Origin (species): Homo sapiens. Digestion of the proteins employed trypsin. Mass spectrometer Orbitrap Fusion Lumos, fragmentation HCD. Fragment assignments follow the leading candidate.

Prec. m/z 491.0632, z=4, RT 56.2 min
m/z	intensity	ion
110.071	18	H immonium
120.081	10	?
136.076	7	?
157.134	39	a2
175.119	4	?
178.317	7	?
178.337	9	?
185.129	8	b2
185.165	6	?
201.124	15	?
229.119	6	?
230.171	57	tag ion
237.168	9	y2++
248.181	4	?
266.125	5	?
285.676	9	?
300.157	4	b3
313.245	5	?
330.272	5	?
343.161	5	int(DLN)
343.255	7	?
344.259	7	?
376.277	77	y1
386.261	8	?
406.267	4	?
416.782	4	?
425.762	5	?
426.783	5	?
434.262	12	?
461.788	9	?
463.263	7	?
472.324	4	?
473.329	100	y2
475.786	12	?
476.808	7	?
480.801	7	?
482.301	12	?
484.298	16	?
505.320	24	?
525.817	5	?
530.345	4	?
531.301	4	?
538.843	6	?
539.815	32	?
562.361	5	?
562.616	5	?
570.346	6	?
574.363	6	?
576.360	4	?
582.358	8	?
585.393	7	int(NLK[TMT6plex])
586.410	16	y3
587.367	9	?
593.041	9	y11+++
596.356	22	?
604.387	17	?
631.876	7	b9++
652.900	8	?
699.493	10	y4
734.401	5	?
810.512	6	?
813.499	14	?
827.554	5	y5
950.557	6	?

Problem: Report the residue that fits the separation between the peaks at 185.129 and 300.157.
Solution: The separation is 115.028, consistent with aspartate (D) at residue mass 115.027.

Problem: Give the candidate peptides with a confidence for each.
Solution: ALDLNLK[TMT6plex]HQILPK[TMT6plex]
Confidence in the match: 99%
Not ruled out: none close

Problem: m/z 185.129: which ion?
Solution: Peak m/z 185.129 -> b2: the first 2 residues (AL), charge 1+.